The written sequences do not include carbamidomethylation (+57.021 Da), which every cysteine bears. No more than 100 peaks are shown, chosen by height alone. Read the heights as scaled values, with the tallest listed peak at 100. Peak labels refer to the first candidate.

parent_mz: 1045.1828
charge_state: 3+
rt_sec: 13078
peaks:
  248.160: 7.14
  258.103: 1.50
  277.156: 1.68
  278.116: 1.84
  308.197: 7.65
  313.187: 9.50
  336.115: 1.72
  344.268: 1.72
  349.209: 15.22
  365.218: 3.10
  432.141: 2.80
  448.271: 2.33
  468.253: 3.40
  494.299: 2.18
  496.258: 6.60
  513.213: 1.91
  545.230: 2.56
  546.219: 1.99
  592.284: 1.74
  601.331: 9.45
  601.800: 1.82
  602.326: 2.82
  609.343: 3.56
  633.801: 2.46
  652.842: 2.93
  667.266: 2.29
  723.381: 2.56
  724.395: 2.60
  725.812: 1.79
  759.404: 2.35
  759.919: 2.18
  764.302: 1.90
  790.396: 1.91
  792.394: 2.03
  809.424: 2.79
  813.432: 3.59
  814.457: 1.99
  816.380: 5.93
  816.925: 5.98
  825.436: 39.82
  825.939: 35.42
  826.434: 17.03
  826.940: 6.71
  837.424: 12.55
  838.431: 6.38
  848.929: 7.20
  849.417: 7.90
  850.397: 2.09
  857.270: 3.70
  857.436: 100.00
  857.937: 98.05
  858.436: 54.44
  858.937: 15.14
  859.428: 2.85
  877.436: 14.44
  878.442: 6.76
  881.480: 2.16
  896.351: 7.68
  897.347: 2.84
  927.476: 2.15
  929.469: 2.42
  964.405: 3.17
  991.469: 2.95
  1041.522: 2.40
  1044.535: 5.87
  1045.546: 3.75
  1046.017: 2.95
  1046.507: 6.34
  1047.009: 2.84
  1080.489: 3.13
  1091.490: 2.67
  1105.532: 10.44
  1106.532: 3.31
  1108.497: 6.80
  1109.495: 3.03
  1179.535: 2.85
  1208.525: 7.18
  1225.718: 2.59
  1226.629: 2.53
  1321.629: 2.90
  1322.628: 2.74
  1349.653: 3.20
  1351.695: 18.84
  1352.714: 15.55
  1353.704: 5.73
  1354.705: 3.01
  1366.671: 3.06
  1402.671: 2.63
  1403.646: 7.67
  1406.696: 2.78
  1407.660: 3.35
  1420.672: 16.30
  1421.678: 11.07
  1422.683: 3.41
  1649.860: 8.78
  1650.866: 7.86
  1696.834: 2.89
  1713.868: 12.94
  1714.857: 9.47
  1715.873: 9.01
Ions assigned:
248.160: y2
278.116: int(YN)
308.197: int(PPI)
313.187: b3
349.209: y3
365.218: int(PPIG)
448.271: y4
496.258: int(PPIGM)
609.343: int(PPIGML)
816.380: b8
825.436: y16-CH4SO^2+
825.939: y16-CH4SO^2+ iso1
826.434: y16-CH4SO^2+ iso2
826.940: y16-CH4SO^2+ iso3
848.929: y16-NH3^2+
857.436: y16^2+
857.937: y16^2+ iso1
858.436: y16^2+ iso2
858.937: y16^2+ iso3
859.428: y8-H2O
877.436: y8
878.442: y8 iso1
991.469: y9
1105.532: y10
1106.532: y10 iso1
1208.525: b11
1321.629: b12
1322.628: b12 iso1
1349.653: y12
1402.671: b13-H2O
1403.646: b13-NH3
1406.696: y13
1420.672: b13
1421.678: b13 iso1
1422.683: b13 iso2
1649.860: y16-CH4SO
1650.866: y16-CH4SO iso1
1696.834: y16-NH3
1713.868: y16
1714.857: y16 iso1
1715.873: y16 iso2
ID: AIQPDAGYYNDLVPPIGMLNNPM(+15.99)NAVTTK
Conf.: strong
Could also be: nothing close
Formula: C138H217N35O44S2 | Calculated mass: 3132.5260 Da | Mass error: +0.2 ppm | Backbone bonds with an ion: 13 of 28 | Protein match: pre-mRNA 3' end processing protein WDR33 (WDR33, Q9C0J8) | Protein positions: 81-109 | Taxon: Homo sapiens | Neutral mass: 3132.527 Da

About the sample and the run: The biological material was derived from Homo sapiens. Sample details: strain: LoVo. The sample was digested using trypsin. Fragmentation used: HCD.